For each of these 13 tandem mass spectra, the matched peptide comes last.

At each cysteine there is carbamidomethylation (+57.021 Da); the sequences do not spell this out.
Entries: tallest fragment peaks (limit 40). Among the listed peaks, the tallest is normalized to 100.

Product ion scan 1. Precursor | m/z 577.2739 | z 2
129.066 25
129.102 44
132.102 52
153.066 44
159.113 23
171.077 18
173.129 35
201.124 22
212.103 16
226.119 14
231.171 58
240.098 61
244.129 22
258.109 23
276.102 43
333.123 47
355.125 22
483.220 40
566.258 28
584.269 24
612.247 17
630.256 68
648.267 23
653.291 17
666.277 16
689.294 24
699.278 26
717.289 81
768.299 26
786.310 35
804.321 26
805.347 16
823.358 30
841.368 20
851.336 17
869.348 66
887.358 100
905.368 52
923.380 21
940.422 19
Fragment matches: 132.10 y1, 231.17 y2, 258.11 b2, 648.27 b5, 923.38 b8, 240.10 b2-H2O, 355.13 b3-H2O, 483.22 b4-H2O, 584.27 b5-CH4SO, 630.26 b5-H2O, 717.29 b6-H2O, 804.32 b7-H2O, 905.37 b8-H2O
Best candidate: EQDKM(ox)SSTVL
Reliability: 0.90
Modifications: oxidation on M5; Formula: C46H80N12O20S; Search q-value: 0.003; Stretches of unproven order: E1-Q2, D3-M5, S6-T8

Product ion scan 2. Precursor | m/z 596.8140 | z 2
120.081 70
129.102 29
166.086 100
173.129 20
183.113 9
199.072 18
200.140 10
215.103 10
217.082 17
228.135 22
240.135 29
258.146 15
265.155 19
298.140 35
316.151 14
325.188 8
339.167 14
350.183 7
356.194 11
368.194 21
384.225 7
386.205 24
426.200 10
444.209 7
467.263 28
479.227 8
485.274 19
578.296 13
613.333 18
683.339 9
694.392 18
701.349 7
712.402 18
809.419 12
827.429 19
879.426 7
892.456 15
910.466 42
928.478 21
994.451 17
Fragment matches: 166.09 y1, 265.16 y2, 258.15 b2, 386.21 b3, 485.27 b4, 613.33 b5, 712.40 b6, 827.43 b7, 928.48 b8, 240.14 b2-H2O, 368.19 b3-H2O, 467.26 b4-H2O, 694.39 b6-H2O, 809.42 b7-H2O, 910.47 b8-H2O, 199.07 DT-H2O internal, 200.14 QV-CO internal, 215.10 VD internal, 217.08 DT internal, 228.14 QV internal, 298.14 VDT-H2O internal, 316.15 VDT internal, 356.19 QVQ internal, 444.21 QVDT internal, 120.08 imm. F
Best candidate: EKQVQVDTVF
Reliability: 0.99
Modifications: none; Formula: C53H85N13O18; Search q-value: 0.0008; Stretches of unproven order: E1-K2

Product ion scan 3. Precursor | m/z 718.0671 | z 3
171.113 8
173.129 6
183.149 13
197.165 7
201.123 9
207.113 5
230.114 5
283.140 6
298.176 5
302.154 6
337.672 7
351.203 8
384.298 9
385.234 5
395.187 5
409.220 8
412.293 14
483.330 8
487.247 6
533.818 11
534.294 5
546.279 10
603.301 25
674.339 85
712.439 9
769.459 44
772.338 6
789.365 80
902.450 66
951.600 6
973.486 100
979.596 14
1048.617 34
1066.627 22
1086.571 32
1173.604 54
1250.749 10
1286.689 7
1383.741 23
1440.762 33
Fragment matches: 409.22 y3, 546.28 y4, 603.30 y5, 302.15 y5++, 674.34 y6, 337.67 y6++, 789.37 y7, 395.19 y7++, 902.45 y8, 973.49 y9, 487.25 y9++, 1086.57 y10, 1173.60 y11, 1286.69 y12, 1383.74 y13, 1440.76 y14, 412.29 b4, 483.33 b5, 712.44 b7, 769.46 b8, 385.23 b8++, 979.60 b10, 1066.63 b11, 533.82 b11++, 1250.75 b13, 772.34 y7-NH3, 1048.62 b11-H2O, 384.30 a4, 951.60 a10, 171.11 AV internal, 173.13 IS-CO internal, 201.12 IS internal, 230.11 TQ internal, 283.14 QGP internal, 298.18 PIS internal
Best candidate: KIAVATQGPISIAIDAGHRSF
Reliability: 0.99
Modifications: none; Formula: C96H158N28O28; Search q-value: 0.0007; Stretches of unproven order: K1-V4, T6-Q7, R19-F21

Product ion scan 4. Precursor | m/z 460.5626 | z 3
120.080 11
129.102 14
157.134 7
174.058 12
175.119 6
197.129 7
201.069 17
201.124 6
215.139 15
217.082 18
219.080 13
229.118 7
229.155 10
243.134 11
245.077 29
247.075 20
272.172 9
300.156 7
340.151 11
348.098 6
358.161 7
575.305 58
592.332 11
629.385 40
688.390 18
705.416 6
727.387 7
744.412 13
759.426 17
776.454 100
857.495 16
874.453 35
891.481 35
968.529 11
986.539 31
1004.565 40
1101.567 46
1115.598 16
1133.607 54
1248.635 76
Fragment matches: 592.33 y5, 705.42 y6, 776.45 y7, 891.48 y8, 1004.57 y9, 1133.61 y10, 1248.64 y11, 247.08 b2, 575.31 y5-NH3, 688.39 y6-NH3, 759.43 y7-NH3, 874.45 y8-NH3, 1115.60 y10-H2O, 219.08 a2, 201.12 ID-CO internal, 215.14 EI-CO internal, 217.08 DE-CO internal, 229.12 ID internal, 243.13 EI internal, 245.08 DE internal, 300.16 IDA internal, 340.15 DEI-H2O internal, 358.16 DEI internal, 120.08 imm. F
Best candidate: MDEIDAIGGRRF
Reliability: 0.99
Modifications: none; Formula: C58H94N18O19S; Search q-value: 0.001; Stretches of unproven order: G8-F12

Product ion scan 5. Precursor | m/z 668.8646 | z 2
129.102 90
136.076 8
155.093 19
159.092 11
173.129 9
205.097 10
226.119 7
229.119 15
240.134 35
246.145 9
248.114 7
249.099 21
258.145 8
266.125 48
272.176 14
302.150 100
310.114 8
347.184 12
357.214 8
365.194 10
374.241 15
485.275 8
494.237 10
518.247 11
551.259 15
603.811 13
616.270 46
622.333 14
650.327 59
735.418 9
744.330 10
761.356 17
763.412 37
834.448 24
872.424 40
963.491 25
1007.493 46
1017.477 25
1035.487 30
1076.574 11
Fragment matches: 246.15 y2, 374.24 y3, 266.13 b2, 365.19 b3, 494.24 b4, 551.26 b5, 650.33 b6, 763.41 b7, 834.45 b8, 963.49 b9, 229.12 y2-NH3, 357.21 y3-NH3, 485.28 y4-H2O, 248.11 b2-H2O, 249.10 b2-NH3, 347.18 b3-H2O, 622.33 a6, 735.42 a7
Best candidate: HQVEGVIAEKNL
Reliability: 0.99
Modifications: none; Formula: C58H97N17O19; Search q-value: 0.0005; Stretches of unproven order: H1-Q2, N11-L12

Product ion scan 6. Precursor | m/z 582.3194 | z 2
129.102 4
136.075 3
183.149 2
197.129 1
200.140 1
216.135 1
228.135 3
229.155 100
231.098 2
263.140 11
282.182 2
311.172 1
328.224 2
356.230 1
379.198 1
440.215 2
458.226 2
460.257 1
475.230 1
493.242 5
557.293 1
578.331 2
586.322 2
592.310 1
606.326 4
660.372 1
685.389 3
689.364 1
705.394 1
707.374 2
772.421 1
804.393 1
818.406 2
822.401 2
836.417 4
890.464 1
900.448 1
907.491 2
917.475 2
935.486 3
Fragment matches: 229.16 y2, 328.22 y3, 379.20 b3, 493.24 b4, 606.33 b5, 707.37 b6, 836.42 b7, 935.49 b8, 475.23 b4-H2O, 689.36 b6-H2O, 818.41 b7-H2O, 917.48 b8-H2O, 578.33 a5, 907.49 a8, 197.13 VP internal, 200.14 NI-CO internal, 216.14 SK internal, 228.14 NI internal, 231.10 TE internal, 356.23 KNI internal, 458.23 NITE internal, 136.08 imm. Y
Best candidate: YSKNITEVPL
Reliability: 0.99
Modifications: none; Formula: C53H86N12O17; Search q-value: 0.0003; Stretches of unproven order: Y1-K3, P9-L10

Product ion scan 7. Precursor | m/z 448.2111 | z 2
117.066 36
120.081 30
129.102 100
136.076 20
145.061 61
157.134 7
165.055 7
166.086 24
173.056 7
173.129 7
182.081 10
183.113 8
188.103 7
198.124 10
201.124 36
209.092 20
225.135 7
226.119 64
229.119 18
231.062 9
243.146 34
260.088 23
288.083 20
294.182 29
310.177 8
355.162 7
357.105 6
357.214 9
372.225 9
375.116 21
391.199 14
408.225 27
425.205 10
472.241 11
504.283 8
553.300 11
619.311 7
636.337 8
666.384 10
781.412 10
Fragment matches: 166.09 y1, 294.18 y2, 408.23 y3, 636.34 y5, 145.06 b2, 260.09 b3, 375.12 b4, 391.20 y3-NH3, 504.28 y4-NH3, 619.31 y5-NH3, 357.11 b4-H2O, 117.07 a2, 288.08 GDD internal, 120.08 imm. F
Best candidate: SGDDINKF
Reliability: 0.99
Modifications: none; Formula: C38H58N10O15; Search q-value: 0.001; Stretches of unproven order: S1-G2

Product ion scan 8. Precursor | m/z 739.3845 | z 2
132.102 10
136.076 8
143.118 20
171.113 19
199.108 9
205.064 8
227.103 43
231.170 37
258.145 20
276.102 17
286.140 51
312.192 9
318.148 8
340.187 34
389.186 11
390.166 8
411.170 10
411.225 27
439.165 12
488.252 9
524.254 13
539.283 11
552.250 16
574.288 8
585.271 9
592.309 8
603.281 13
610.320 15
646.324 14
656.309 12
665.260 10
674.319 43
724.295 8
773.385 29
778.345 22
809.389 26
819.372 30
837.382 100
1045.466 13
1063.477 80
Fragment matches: 132.10 y1, 231.17 y2, 286.14 b3, 603.28 b6, 674.32 b7, 837.38 b8, 1063.48 b10, 539.28 b6-CH4SO, 585.27 b6-H2O, 610.32 b7-CH4SO, 656.31 b7-H2O, 773.39 b8-CH4SO, 819.37 b8-H2O, 1045.47 b10-H2O, 258.15 a3, 646.32 a7, 809.39 a8, 143.12 GI-CO internal, 171.11 GI internal, 199.11 PE-CO internal, 205.06 GM(ox) internal, 227.10 PE internal, 276.10 GM(ox)A internal, 318.15 LGM(ox) internal, 340.19 PEI internal, 389.19 LGM(ox)A internal, 390.17 YPE internal, 411.23 PEIA internal, 439.17 GM(ox)AY internal, 136.08 imm. Y
Best candidate: DGILGM(ox)AYPEIAVL
Reliability: 0.99
Modifications: oxidation on M6; Formula: C67H108N14O21S; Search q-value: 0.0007; Stretches of unproven order: D1-I3, L4-M6, P9-E10, I11-A12

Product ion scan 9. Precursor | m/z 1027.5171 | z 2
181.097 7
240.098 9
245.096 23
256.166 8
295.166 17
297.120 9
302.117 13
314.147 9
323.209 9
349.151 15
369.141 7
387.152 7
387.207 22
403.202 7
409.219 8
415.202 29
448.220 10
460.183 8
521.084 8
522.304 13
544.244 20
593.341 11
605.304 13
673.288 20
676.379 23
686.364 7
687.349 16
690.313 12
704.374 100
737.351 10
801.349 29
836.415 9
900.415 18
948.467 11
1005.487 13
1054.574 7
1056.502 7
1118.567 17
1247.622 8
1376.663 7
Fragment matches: 295.17 y2, 605.30 b5, 704.37 b6, 948.47 b8, 1005.49 b9, 1118.57 b10, 1247.62 b11, 1376.66 b12, 686.36 b6-H2O, 687.35 b6-NH3, 1054.57 b10-CH4SO, 676.38 a6, 256.17 VGV internal, 302.12 PM(ox)G internal, 314.15 QGQ internal, 349.15 GQY internal, 369.14 EEQ-H2O internal, 387.15 EEQ internal, 415.20 PM(ox)GI internal, 448.22 GQYV internal, 544.24 PM(ox)GIE internal, 673.29 PM(ox)GIEE internal
Best candidate: KQGQYVPM(ox)GIEEQVGVIY
Reliability: 0.90
Modifications: oxidation on M8; Formula: C92H144N22O29S; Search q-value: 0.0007; Stretches of unproven order: K1-Y5, P7-M8, Q13-V16, I17-Y18

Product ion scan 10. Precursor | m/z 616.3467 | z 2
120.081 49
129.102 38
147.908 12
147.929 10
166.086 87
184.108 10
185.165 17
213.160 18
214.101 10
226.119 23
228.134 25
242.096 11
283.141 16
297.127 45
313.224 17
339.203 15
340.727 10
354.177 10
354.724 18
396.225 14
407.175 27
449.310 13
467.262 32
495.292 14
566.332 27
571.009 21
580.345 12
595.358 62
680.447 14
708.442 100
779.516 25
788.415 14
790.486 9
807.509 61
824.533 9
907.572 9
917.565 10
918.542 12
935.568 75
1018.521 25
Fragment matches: 166.09 y1, 297.13 y2, 313.22 b3, 595.36 b6, 708.44 b7, 354.72 b7++, 807.51 b8, 935.57 b9, 407.18 y3-H2O, 790.49 b8-NH3, 917.57 b9-H2O, 918.54 b9-NH3, 680.45 a7, 779.52 a8, 907.57 a9, 185.17 LV-CO internal, 213.16 LV internal, 226.12 PQ internal, 228.13 VQ internal, 283.14 GPQ internal, 339.20 PQL internal, 354.18 AGPQ internal, 396.23 GPQL internal, 566.33 PQLVQ internal, 120.08 imm. F
Best candidate: KLAGPQLVQMF
Reliability: 0.99
Modifications: none; Formula: C57H94N14O14S; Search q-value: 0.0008; Stretches of unproven order: K1-A3, G4-Q6

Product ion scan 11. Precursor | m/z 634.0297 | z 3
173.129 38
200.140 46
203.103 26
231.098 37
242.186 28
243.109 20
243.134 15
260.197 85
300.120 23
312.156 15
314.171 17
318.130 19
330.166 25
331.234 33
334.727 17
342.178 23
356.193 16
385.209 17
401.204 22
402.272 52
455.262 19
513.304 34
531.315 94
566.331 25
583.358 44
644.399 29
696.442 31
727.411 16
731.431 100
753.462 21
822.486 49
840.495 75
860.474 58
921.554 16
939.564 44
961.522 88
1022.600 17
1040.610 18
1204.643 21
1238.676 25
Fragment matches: 260.20 y2, 331.23 y3, 402.27 y4, 531.32 y5, 644.40 y6, 731.43 y7, 860.47 y8, 961.52 y9, 1204.64 y12, 242.19 b2, 583.36 b5, 696.44 b6, 753.46 b7, 840.50 b8, 939.56 b9, 1040.61 b10, 513.30 y5-H2O, 566.33 b5-NH3, 822.49 b8-H2O, 921.55 b9-H2O, 1022.60 b10-H2O, 1238.68 b12-H2O, 200.14 AK internal, 203.10 TE-CO internal, 231.10 TE internal, 243.11 NQ internal, 243.13 IE internal, 300.12 TES-H2O internal, 312.16 VTE-H2O internal, 314.17 IEA internal, 318.13 TES internal, 330.17 VTE internal, 342.18 VNQ internal, 356.19 NQI internal, 385.21 IEAA internal, 401.20 SIEA internal, 455.26 VNQI internal
Best candidate: LKVNQIGSVTESIEAAKL
Reliability: 0.99
Modifications: none; Formula: C83H146N22O28; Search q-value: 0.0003; Stretches of unproven order: L1-K2, V3-Q5, K17-L18

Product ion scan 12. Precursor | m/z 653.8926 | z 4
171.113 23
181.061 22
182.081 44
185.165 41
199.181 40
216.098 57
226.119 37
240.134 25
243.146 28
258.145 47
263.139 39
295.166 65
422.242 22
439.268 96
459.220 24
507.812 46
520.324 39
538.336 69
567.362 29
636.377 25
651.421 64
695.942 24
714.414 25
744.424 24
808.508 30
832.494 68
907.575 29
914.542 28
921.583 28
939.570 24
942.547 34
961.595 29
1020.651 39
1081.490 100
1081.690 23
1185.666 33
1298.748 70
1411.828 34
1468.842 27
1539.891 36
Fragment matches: 182.08 y1, 295.17 y2, 636.38 y5, 832.49 y7, 216.10 b2, 459.22 b4, 942.55 b8, 1185.67 b11, 1298.75 b12, 1411.83 b13, 1468.84 b14, 1539.89 b15, 939.57 b18++, 914.54 a8, 240.13 SGI-H2O internal, 258.15 SGI internal, 439.27 KPVN internal, 538.34 PVNKV internal, 651.42 PVNKVL internal
Best candidate: SQKDKKNLVSGILGAIKPVNKVLY
Reliability: 0.99
Modifications: none; Formula: C119H206N32O33; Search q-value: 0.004; Stretches of unproven order: S1-Q2, K3-D4, K5-L8, V9-G11, I16-K17, N20-V22

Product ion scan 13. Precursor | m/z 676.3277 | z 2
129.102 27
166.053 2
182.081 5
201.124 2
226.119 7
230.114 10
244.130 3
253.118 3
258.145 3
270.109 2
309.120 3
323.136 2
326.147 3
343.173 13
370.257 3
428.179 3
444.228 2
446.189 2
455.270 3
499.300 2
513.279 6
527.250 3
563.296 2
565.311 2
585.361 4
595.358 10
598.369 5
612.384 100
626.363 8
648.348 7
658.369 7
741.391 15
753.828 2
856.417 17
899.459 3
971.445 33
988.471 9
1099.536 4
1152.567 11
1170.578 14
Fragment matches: 182.08 y1, 253.12 y2, 343.17 b3, 513.28 b5, 626.36 b6, 741.39 b7, 856.42 b8, 971.45 b9, 1099.54 b10, 1170.58 b11, 326.15 b3-NH3, 1152.57 b11-H2O, 598.37 a6
Best candidate: RADIGLDDDKAY
Reliability: 0.99
Modifications: none; Formula: C57H90N16O22; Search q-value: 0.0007; Stretches of unproven order: R1-D3, I4-G5

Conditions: The sample material stems from Caenorhabditis elegans. Meiotic nuclei isolated from young adults; anti-HA immunoprecipitation of SYP-4::HA, SDS-PAGE, in-gel trypsin or chymotrypsin digestion; nanoLC C18 (HSS T3) coupled to Orbitrap Fusion Lumos, positive mode, data-dependent MS/MS; Mascot search with phospho (STY). Proteins were proteolysed with chymotrypsin.